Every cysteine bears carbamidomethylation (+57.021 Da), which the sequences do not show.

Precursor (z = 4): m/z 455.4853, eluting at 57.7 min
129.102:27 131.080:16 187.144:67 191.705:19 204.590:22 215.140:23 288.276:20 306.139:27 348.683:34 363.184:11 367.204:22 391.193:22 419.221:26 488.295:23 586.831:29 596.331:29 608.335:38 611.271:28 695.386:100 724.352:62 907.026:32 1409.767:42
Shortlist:
1. RAMHDIIASDTFDKAK: very likely, 90%
Modifications: none
Formula: C78H127N23O25S
Calculated monoisotopic mass: 1817.9094 Da
Error: +1.5 ppm
Explained intensity: 32%
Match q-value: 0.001
Stretches of unproven order: R1-D5, A8-T11, F12-K16
Peak identities: {"129.102": "y1-H2O+", "306.139": "b5++", "391.193": "int FDK", "419.221": "b7++", "608.335": "y5+", "611.271": "b5+", "724.352": "b6+"}

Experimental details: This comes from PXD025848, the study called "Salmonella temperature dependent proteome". Sample species: Salmonella enterica subsp. enterica serovar Typhimurium str. 14028S. Digestion of the proteins employed trypsin. For these measurements the instrument was Q Exactive.